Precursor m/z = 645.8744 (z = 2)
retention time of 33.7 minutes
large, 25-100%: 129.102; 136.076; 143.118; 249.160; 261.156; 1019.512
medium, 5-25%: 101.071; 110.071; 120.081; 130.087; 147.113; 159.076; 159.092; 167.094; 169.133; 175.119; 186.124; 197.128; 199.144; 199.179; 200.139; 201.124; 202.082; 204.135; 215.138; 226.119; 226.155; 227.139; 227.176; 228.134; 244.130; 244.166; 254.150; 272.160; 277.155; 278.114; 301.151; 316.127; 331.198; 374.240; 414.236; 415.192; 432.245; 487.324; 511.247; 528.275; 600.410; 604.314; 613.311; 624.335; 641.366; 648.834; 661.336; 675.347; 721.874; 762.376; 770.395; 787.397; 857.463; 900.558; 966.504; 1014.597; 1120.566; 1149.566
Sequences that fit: {"LYNSNVILINK": "near certain"}
Chemical formula: C59H99N15O17
Precursor mass error: -0.1 ppm
Bonds covered: 7 of 10
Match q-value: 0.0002
Source protein: Bile acid-CoA:amino acid N-acyltransferase (BAAT, F7CVD9)
Location: 155-165
Taxon: Equus caballus
Stretches of unproven order: L1-Y2, S4-V6
Explained peaks: 129.102 [y1-H2O]; 130.087 [y1-NH3]; 136.076 [immonium Y]; 147.113 [y1]; 244.130 [y2-NH3]; 249.160 [a2]; 261.156 [y2]; 277.155 [b2]; 301.151 [internal-SNV]; 316.127 [internal-NSN]; 374.240 [y3]; 414.236 [internal-SNVI]; 415.192 [internal-NSNV]; 487.324 [y4]; 600.410 [y5]; 787.397 [b7-NH3]; 900.558 [y8]; 1014.597 [y9]

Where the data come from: The sample was prepared from Equus caballus. Experimental condition: material: embryo (conceptus). The proteins were cleaved with trypsin. Instrument: Q Exactive HF; fragmentation: HCD.